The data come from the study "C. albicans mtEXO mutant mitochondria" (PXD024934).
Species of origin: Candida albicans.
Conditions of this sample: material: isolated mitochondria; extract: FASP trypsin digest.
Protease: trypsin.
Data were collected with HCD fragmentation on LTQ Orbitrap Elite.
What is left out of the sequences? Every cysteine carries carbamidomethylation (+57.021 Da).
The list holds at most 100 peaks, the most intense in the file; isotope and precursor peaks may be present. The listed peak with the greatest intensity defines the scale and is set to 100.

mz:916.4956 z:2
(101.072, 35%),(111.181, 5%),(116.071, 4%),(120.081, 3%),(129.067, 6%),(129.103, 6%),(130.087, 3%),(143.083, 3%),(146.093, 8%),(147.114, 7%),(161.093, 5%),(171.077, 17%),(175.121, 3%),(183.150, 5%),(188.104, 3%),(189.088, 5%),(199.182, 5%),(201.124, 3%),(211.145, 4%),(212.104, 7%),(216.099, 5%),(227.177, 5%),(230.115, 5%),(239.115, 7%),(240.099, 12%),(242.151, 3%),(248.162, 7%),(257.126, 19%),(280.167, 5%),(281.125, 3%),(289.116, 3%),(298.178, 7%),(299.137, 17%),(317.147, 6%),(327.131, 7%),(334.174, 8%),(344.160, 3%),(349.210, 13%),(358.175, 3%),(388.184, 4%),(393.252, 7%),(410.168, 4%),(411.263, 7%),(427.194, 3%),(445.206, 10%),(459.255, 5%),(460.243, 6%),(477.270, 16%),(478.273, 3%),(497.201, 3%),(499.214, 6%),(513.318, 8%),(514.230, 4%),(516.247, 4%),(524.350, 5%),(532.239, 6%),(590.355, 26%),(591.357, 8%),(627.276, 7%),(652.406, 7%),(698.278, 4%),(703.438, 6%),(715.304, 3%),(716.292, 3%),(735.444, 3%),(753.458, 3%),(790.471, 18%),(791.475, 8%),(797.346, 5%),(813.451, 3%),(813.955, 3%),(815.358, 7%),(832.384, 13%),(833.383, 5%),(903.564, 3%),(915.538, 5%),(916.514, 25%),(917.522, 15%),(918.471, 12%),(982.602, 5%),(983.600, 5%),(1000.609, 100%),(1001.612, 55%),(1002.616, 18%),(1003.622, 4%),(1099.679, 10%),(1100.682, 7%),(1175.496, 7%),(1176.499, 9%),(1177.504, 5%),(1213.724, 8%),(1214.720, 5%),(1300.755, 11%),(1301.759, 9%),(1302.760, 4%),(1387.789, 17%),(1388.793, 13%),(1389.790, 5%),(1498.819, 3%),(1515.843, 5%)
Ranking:
#1 STQQSSNVPISILQTTK (secure)
Modified residues: none
Elemental formula: C77H134N22O29
Organism: Candida albicans
Measured neutral mass: 1830.977 Da
Order taken from the database: S1-T2
Fragment assignments:
- y9+, 1000.61
- y9+ isotope, 1001.61
- imm Q, 101.07
- y5+, 590.36
- QQ internal, 257.13
- y9+ 2nd isotope, 1002.62
- y7+, 790.47
- b2-H2O+, 171.08
- b3-H2O+, 299.14
- y13+, 1387.79
- y4+, 477.27
- y13+ isotope, 1388.79
- y3+, 349.21
- b8+, 832.38
- y12+, 1300.76
- y10+, 1099.68
- b4+, 445.21
- y12+ isotope, 1301.76
- y7+ isotope, 791.48
- y11+, 1213.72
- y5+ isotope, 591.36
- TQ-H2O internal, 212.10
- b8-NH3+, 815.36
- y1+, 147.11
- y10+ isotope, 1100.68
- PISI internal, 411.26
- PISILQ internal, 652.41
- PIS internal, 298.18
- y2+, 248.16
- y1-H2O+, 129.10
- b3+, 317.15
- y6+, 703.44
- b5+, 532.24
- y4-NH3+, 460.24
- TQ internal, 230.12
- b8+ isotope, 833.38
- y11+ isotope, 1214.72
- PI-CO internal, 183.15
- PISIL internal, 524.35
- QS internal, 216.10
- y9-H2O+, 982.60
- y14+, 1515.84
- b2+, 189.09
- y4-H2O+, 459.26
- IL-CO internal, 199.18
- a2+, 161.09
- IL internal, 227.18
- y13+ 2nd isotope, 1389.79
- y9-H2O+ isotope, 983.60
- PIS-H2O internal, 280.17
- SSNV internal, 388.18
- y9+ 3rd isotope, 1003.62
- b5-H2O+, 514.23
- y12+ 2nd isotope, 1302.76
- PI internal, 211.15
- QS-CO internal, 188.10
- b7-H2O+, 715.30
- b7-NH3+, 716.29
- y1-NH3+, 130.09
- b4-H2O+, 427.19
- y8+, 903.56
- IS internal, 201.12
- SSN internal, 289.12
- TQQ internal, 358.18
- y4+ isotope, 478.27
- y14-NH3+, 1498.82
- LQ internal, 242.15
- QQS internal, 344.16
- y15-H2O++ isotope, 813.96
- y15-H2O++, 813.45